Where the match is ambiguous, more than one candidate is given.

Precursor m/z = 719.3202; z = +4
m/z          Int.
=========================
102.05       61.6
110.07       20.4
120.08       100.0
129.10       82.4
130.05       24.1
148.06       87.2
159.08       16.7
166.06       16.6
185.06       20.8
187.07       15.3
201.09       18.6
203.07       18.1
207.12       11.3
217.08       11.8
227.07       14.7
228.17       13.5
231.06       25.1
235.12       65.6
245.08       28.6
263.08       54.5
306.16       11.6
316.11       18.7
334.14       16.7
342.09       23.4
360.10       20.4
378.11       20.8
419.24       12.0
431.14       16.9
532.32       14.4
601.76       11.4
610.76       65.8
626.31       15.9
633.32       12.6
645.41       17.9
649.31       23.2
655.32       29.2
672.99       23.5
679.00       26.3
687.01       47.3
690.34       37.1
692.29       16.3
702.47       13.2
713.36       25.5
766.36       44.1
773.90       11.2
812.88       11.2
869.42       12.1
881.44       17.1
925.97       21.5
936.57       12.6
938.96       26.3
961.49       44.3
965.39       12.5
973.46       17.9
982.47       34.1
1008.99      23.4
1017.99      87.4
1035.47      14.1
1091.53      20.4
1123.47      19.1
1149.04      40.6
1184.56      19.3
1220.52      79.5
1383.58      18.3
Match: VKKFTAHLDKDFDSEDSAFDAEDDE - probable
Modifications: none
Calculated mass: 2873.2515 Da
Precursor mass error: +0.1 ppm
Order taken from the database: V1-K2, K3-E15
Assignments: 102.05 [imm(E)], 110.07 [imm(H)], 120.08 [imm(F)], 130.05 [y1-H2O], 148.06 [y1], 159.08 [internal SA], 185.06 [internal DS-H2O], 187.07 [internal DA], 201.09 [internal AE], 203.07 [internal DS], 217.08 [internal SE], 228.17 [b2], 231.06 [internal DD], 245.08 [y2-H2O], 263.08 [y2], 316.11 [internal DAE], 334.14 [internal AFD], 360.10 [y3-H2O], 378.11 [y3], 431.14 [internal DAED], 626.31 [b16 3+], 655.32 [b17 3+], 679.00 [b18 3+], 766.36 [b20 3+], 881.44 [b15 2+], 938.96 [b16 2+], 973.46 [b17-H2O 2+], 982.47 [b17 2+], 1008.99 [b18-H2O 2+], 1017.99 [b18 2+], 1091.53 [b19 2+], 1149.04 [b20 2+], 1184.56 [b21 2+]
Looks chimeric with: PHALLLKYPGTNCDVETER, charge 3, m/z 719.37; its peaks: 235.12 [b2], 306.16 [b3], 419.24 [b4], 532.32 [b5], 633.32 [y5], 645.41 [b6], 936.57 [b8], 965.39 [y8], 1123.47 [y10], 1220.52 [y11], 1383.58 [y12]

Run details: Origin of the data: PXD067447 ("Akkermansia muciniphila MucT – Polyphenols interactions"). The biological material was derived from Akkermansia muciniphila ATCC BAA-835. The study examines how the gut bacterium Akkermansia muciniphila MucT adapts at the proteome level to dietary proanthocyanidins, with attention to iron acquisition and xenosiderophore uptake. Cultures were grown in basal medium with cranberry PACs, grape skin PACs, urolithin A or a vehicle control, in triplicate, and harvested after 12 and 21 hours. The sample: strain: MucT (ATCC BAA-835); material: cells; medium: basal medium; treatment: vehicle control; time: 21 h. The peptides result from digestion with trypsin. Instrument: Orbitrap Exploris 480 (fragmentation by HCD).